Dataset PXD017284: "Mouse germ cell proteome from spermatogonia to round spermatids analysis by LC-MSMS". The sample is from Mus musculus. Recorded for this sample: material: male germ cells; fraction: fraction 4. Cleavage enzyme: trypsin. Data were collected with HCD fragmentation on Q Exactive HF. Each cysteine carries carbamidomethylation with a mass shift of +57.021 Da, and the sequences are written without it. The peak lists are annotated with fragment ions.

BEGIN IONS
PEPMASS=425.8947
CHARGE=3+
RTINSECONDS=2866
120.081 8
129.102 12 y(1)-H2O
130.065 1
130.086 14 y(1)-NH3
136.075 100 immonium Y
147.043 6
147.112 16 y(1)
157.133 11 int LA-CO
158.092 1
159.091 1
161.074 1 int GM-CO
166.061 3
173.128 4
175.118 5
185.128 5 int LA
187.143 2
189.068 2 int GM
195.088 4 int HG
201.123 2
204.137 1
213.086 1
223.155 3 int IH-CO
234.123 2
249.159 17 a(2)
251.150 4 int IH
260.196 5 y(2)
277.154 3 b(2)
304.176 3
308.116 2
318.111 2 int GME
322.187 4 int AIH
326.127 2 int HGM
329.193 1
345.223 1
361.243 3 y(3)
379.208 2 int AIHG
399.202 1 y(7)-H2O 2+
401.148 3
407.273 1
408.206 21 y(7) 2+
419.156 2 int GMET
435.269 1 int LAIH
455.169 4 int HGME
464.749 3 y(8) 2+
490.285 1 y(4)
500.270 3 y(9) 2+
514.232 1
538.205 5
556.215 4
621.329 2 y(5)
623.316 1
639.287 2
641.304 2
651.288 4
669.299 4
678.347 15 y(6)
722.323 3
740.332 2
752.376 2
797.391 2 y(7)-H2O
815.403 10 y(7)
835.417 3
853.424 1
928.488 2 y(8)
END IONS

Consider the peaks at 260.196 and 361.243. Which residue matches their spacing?
For a gap of 101.047, the match is threonine (T), with residue mass 101.048.

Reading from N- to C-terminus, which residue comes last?
Residue: lysine (K).

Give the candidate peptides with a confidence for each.
YLAIHGMETIK
Confidence: 99%